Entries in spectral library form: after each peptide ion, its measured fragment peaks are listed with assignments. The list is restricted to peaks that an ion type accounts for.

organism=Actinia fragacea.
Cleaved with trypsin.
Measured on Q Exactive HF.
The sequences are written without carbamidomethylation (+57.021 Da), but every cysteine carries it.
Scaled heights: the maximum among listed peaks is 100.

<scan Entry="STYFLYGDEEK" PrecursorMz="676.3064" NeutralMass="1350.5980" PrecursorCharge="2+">
<masses>120.081 129.102 130.086 136.075 147.112 161.092 171.076 189.086 233.164 258.144 261.159 265.117 276.154 283.143 311.138 334.138 352.148 387.186 405.195 520.221 577.244 740.306 853.390 1000.458 1163.520</masses>
<heights>23 13 5 100 12 13 7 14 8 5 5 5 8 25 17 33 13 6 6 5 30 52 47 37 17</heights>
<annotation>"immonium F" "y1-H2O" "y1-NH3" "immonium Y" "y1" "a2" "b2-H2O" "b2" "internal FL-CO" "y2-H2O" "internal FL" "internal TY" "y2" "internal YF-CO" "internal YF" "b3-H2O" "b3" "y3-H2O" "y3" "y4" "y5" "y6" "y7" "y8" "y9"</annotation>
</scan>
Reliability: 99%

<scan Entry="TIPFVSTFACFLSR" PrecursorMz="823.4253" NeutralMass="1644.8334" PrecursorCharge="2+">
<masses>120.081 175.118 187.144 201.123 215.138 217.133 245.128 262.150 344.196 682.332 716.354 753.368 900.436 1001.483 1088.516 1187.581 1334.654 1431.703</masses>
<heights>68 11 46 7 11 59 87 8 28 10 16 23 31 31 100 57 16 39</heights>
<annotation>"immonium F" "y1" "a2" "internal LS" "b2" "internal PF-CO" "internal PF" "y2" "internal PFV" "y5" "y12++" "y6" "y7" "y8" "y9" "y10" "y11" "y12"</annotation>
</scan>
Reliability: 99%

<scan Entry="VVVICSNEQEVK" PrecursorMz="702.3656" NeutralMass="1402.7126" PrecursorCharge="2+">
<masses>101.071 129.102 130.086 133.043 147.113 171.149 185.164 199.144 213.159 246.180 298.212 312.227 357.212 373.189 497.219 503.281 553.759 746.362 833.397 976.400 993.427 1106.511 1205.581</masses>
<heights>6 13 5 23 13 72 24 100 7 5 50 5 5 5 11 8 6 5 34 7 82 58 37</heights>
<annotation>"immonium Q" "y1-H2O" "y1-NH3" "immonium C(cam)" "y1" "a2" "internal VI-CO" "b2" "internal VI" "y2" "b3" "internal VVI" "y3-H2O" "internal VIC" "y8++" "y4" "y9++" "y6" "y7" "y8-NH3" "y8" "y9" "y10"</annotation>
</scan>
Reliability: 99%

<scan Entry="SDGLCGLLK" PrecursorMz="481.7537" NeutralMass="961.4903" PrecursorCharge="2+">
<masses>129.102 130.086 133.043 143.117 147.112 171.112 175.071 203.066 218.059 242.077 260.087 260.196 331.142 373.280 388.164 430.301 444.227 573.304 590.331 703.414 760.436 875.463</masses>
<heights>20 17 10 23 35 7 60 62 9 6 43 31 48 6 10 29 9 5 100 15 89 17</heights>
<annotation>"y1-H2O" "y1-NH3" "immonium C(cam)" "internal GL-CO" "y1" "internal GL" "a2" "b2" "internal CG" "b3-H2O" "b3" "y2" "internal GLC" "y3" "internal GLCG" "y4" "internal LCGL" "y5-NH3" "y5" "y6" "y7" "y8"</annotation>
</scan>
Reliability: 99%